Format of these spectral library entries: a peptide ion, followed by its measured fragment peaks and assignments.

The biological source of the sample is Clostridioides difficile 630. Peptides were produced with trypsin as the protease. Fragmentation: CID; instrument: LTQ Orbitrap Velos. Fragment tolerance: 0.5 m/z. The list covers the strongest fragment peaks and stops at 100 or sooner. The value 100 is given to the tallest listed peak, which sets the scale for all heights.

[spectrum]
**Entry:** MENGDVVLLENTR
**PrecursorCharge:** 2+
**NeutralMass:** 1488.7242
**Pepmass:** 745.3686
No.	m/z	Int. (%)	Ion
1	844.55	100	y(7)
2	632.36	80	y(5)
3	519.25	76	y(4)
4	728.23	52
5	727.12	39
6	736.51	34	parent-H2O++
7	971.50	34	b(9)
8	390.20	33	y(3)
9	943.55	32	y(8)
10	845.62	29	y(7) M+1
11	646.22	28	b(6)
12	1229.82	28	y(11)
13	858.42	27	b(8)
14	631.64	19
15	735.63	19
16	1115.60	19	y(10)
17	629.25	18	b(6)-NH3
18	547.19	16	b(5)
19	615.42	16	y(11)++
20	841.45	15	b(8)-NH3
21	1100.53	15	b(10)
22	633.35	14	y(5) M+1
23	918.49	13
24	944.57	12	y(8) M+1
25	954.52	12	b(9)-NH3
26	729.30	11
27	520.22	11	y(4) M+1
28	782.89	11
29	1230.75	11	y(11) M+1
30	1058.64	10	y(9)
31	972.59	9	b(9) M+1
32	840.44	9	b(8)-H2O
33	953.52	9	b(9)-H2O
34	628.27	9	b(6)-H2O
35	710.29	8
36	1083.44	8	b(10)-NH3
37	711.39	8
38	529.43	8
39	261.13	7	b(2)
40	859.47	7	b(8) M+1
41	1261.76	7
42	597.37	6
43	1101.61	6	b(10) M+1
44	679.60	6
45	955.58	6	b(9)-NH3 M+1
46	1262.77	6
47	614.37	6	y(5)-H2O
48	623.11	5
49	680.40	5
50	718.70	5
51	501.27	5	y(4)-H2O
52	497.26	5
53	611.38	5
54	1116.66	5	y(10) M+1
55	685.16	5
56	731.69	5
57	373.25	5
58	1214.73	5
59	701.44	5
60	630.55	5
61	847.59	4
62	512.13	4
63	823.51	4
64	600.49	4
65	1046.65	4
66	709.41	4
67	553.33	4
68	347.22	4	a(3)
69	548.15	4	b(5) M+1
70	596.47	4
71	700.48	4
72	842.49	4	b(8)-NH3 M+1
73	467.28	4
74	502.32	4
75	570.07	4
76	581.36	4
77	917.55	4
78	970.79	4
79	606.61	4
80	717.45	4
81	827.51	4	y(7)-NH3
82	484.32	4
83	721.48	4
84	1059.75	4	y(9) M+1
85	846.66	4
86	660.43	4
87	554.32	4
88	669.42	4
89	386.20	4
90	485.32	4
91	714.26	4
92	616.52	4
93	732.65	3
94	936.60	3
95	830.46	3	a(8)
96	647.32	3	b(6) M+1
97	1141.78	3
98	469.27	3
99	627.44	3
100	391.23	3	y(3) M+1
Conf.: 99%

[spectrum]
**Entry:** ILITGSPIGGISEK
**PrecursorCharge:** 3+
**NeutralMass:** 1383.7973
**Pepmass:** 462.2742
No.	m/z	Int. (%)	Ion
1	590.37	100	y(6)
2	579.99	52	y(12)++
3	400.84	44	y(8)++
4	398.22	31	b(8)++
5	431.83	25
6	682.47	24	b(7)
7	341.76	24	b(7)++
8	533.38	24	y(5)
9	384.35	22
10	426.73	19	b(9)++
11	645.43	18
12	453.43	17
13	646.45	17
14	585.45	15	b(6)
15	570.73	15
16	452.69	13
17	295.61	13
18	567.41	12	b(6)-H2O
19	584.52	11
20	227.18	11	b(2)
21	445.27	9
22	444.30	9	y(9)++
23	277.02	9
24	591.37	9	y(6) M+1
25	523.49	8	y(11)++
26	795.50	8	b(8)
27	332.72	8
28	450.57	8
29	249.25	7
30	703.53	7	y(7)
31	354.53	6
32	664.52	6
33	540.42	6
34	538.28	6
35	583.74	6
36	199.18	5	a(2)
37	554.59	5
38	363.26	5	y(3)
39	441.31	5	b(4)
40	443.41	5
41	455.67	4
42	447.51	4
43	534.33	4	y(5) M+1
44	417.46	4
45	418.32	4
46	327.84	4
47	647.42	4
48	512.07	4
49	571.45	4
50	572.46	4
51	636.61	4
52	476.41	4	y(4)
53	428.95	4
54	454.41	4
55	539.65	4
56	578.77	4
57	389.17	4
58	340.34	4	b(3)
59	569.07	4
60	456.41	3
61	435.40	3
62	800.64	3
63	434.39	3
64	446.08	3
65	427.50	3
66	392.08	3
67	708.51	3
68	549.39	3
69	809.64	3
70	513.29	3
71	514.33	3
72	557.33	3
73	553.57	3
74	412.20	2
75	304.20	2
76	555.64	2
77	449.06	2
78	375.35	2
79	702.49	2
80	355.30	2
81	423.02	2
82	626.56	2
83	551.52	2
84	278.04	2
85	641.55	2
86	576.60	2
87	250.15	2
88	619.32	2
89	508.52	2
90	586.60	2	b(6) M+1
91	472.51	2
92	593.73	2
93	627.66	2
94	548.32	2
95	416.44	2
96	562.16	2
97	546.45	2
98	357.44	2
99	438.63	2
100	238.71	2
Conf.: 99%

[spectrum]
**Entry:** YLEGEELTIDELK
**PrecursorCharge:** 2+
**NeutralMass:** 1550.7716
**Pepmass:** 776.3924
No.	m/z	Int. (%)	Ion
1	1275.63	100	y(11)
2	1146.60	90	y(10)
3	718.42	85	y(6)
4	960.58	61	y(8)
5	767.55	54	parent-H2O++
6	1276.62	54	y(11) M+1
7	759.14	49
8	504.29	48	y(4)
9	758.19	46
10	754.60	45
11	831.54	44	y(7)
12	991.16	41
13	1147.60	41	y(10) M+1
14	764.44	35
15	1041.62	32
16	617.39	31	y(5)
17	721.38	28	b(6)
18	834.36	28	b(7)
19	719.48	28	y(6) M+1
20	638.29	26
21	761.25	24
22	249.08	24
23	961.55	24	y(8) M+1
24	992.05	24
25	695.53	23
26	765.22	23
27	762.17	22
28	755.52	22
29	748.62	20
30	746.45	20
31	277.08	20	b(2)
32	749.68	20
33	745.54	20
34	1030.48	19	b(9)-H2O
35	694.76	18
36	766.72	18
37	1042.71	18
38	1048.52	18	b(9)
39	592.26	18	b(5)
40	732.48	17
41	753.51	16
42	1089.56	16	y(9)
43	744.49	15
44	984.67	15
45	638.90	15
46	760.16	15
47	406.16	14	b(3)
48	832.56	14	y(7) M+1
49	935.44	14	b(8)
50	722.37	13	b(6) M+1
51	763.06	13
52	1031.55	13	b(9)-H2O M+1
53	731.43	12
54	743.55	12
55	1163.56	12	b(10)
56	983.77	12
57	940.49	12
58	917.47	12	b(8)-H2O
59	726.70	11
60	736.57	11
61	1049.56	11	b(9) M+1
62	1257.57	11
63	1032.64	11
64	717.50	10
65	713.37	10
66	879.17	10
67	1405.60	10	b(12)
68	752.21	10
69	703.34	10	b(6)-H2O
70	875.05	9
71	629.54	9
72	969.57	9
73	970.59	9
74	985.52	9
75	693.28	9
76	711.47	9
77	574.30	9	b(5)-H2O
78	687.34	9
79	747.66	9
80	712.37	9
81	1090.57	9	y(9) M+1
82	1040.69	9
83	741.49	9
84	936.40	9	b(8) M+1
85	756.44	8
86	715.60	8
87	631.35	8
88	835.36	8	b(7) M+1
89	704.28	8
90	737.62	8
91	618.46	8	y(5) M+1
92	1057.31	8
93	738.53	8
94	959.75	8
95	701.43	8	y(6)-NH3
96	699.66	8
97	735.65	8
98	705.39	8
99	733.61	8
100	641.24	8
Conf.: 99%